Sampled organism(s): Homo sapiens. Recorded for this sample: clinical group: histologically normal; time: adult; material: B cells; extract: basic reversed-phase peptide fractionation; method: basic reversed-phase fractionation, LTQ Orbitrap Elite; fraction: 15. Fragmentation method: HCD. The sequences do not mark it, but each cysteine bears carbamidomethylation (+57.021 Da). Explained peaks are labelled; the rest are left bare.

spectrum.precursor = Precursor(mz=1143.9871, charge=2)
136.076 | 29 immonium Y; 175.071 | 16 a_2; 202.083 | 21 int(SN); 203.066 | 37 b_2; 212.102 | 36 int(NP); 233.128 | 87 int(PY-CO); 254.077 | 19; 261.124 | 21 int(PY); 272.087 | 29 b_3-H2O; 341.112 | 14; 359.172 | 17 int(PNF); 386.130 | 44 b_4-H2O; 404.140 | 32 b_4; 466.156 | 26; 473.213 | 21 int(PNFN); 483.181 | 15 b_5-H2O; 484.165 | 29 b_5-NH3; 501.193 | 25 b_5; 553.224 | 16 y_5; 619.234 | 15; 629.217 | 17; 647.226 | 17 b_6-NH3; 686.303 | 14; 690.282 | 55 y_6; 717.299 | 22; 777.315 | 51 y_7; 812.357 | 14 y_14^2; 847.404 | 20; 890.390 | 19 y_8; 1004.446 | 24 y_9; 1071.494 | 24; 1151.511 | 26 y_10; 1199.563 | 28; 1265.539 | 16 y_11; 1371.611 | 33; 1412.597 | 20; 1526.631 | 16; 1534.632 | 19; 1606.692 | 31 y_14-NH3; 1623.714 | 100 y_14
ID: DSSNPYPNFNFNISHQGDYA (99%)
Monoisotopic mass: 2285.9614 Da | Error: -0.8 ppm | Taxon: Homo sapiens | Order taken from the database: D1-S2, S3-N4, P7-F9, Q16-A20